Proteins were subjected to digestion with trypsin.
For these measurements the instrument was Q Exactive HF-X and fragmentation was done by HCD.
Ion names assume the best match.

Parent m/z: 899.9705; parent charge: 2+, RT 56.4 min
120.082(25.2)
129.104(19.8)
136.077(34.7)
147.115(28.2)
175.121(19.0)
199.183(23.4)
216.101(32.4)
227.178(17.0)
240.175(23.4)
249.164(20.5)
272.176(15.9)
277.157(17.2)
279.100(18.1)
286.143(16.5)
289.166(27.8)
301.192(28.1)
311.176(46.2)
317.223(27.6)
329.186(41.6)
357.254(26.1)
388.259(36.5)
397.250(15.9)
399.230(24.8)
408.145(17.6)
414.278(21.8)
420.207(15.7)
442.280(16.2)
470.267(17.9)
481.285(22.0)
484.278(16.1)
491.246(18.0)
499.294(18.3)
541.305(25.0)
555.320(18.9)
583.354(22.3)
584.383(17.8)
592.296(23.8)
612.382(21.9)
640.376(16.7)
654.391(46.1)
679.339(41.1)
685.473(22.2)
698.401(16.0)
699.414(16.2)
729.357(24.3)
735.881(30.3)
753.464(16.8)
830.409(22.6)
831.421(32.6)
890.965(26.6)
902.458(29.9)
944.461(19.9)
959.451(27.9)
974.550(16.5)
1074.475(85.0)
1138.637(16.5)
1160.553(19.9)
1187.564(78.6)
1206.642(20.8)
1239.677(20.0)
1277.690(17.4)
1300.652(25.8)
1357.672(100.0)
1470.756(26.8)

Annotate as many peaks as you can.
y1 (175.121), y3 (289.166), y4 (420.207), y5 (491.246), y6 (592.296), y7 (729.357), y8 (830.409), y9 (959.451), y10 (1074.475), y11 (1187.564), y12 (1300.652), y13 (1357.672), y13^2 (679.339), y14 (1470.756), y14^2 (735.881), b3 (216.101), b4 (329.186), b6 (499.294), b7 (612.382), b4-18 (311.176), b6-18 (481.285), a4 (301.192), a7 (584.383), precursor-18^2 (890.965), internal LL-28 (199.183), internal LL (227.178), internal GLID (399.230)

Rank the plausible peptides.
AGSLLGLIDETHTAMGGR - 0.99

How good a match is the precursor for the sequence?
By calculation the m/z is 899.9594, which means an error of +12.3 ppm.

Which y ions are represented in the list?
y1, y3, y4, y5, y6, y7, y8, y9, y10, y11, y12, y13 and y14.